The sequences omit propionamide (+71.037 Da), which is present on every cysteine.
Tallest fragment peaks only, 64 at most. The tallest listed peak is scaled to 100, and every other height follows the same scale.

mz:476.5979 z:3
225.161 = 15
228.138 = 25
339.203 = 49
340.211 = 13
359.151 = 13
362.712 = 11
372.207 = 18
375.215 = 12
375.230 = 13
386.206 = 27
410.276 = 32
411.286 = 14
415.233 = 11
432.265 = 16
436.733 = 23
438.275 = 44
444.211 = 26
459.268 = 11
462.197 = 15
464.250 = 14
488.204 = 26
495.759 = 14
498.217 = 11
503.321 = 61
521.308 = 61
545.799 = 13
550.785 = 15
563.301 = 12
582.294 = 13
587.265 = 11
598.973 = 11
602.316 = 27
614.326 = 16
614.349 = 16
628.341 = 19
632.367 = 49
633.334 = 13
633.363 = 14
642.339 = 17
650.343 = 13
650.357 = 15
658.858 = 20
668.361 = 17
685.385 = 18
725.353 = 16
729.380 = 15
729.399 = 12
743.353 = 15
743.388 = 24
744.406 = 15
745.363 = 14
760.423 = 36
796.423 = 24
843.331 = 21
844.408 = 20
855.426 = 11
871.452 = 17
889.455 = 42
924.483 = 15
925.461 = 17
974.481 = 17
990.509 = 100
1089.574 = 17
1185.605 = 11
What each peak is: none made
First choice: unassigned
Observed mass: 1426.772 Da

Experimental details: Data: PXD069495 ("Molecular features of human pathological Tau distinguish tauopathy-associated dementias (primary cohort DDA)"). The sample was prepared from Homo sapiens. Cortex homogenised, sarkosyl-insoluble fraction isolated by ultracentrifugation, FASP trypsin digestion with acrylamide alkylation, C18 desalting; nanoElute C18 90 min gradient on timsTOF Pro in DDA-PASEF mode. Digestion: trypsin. Spectra were acquired on timsTOF Pro.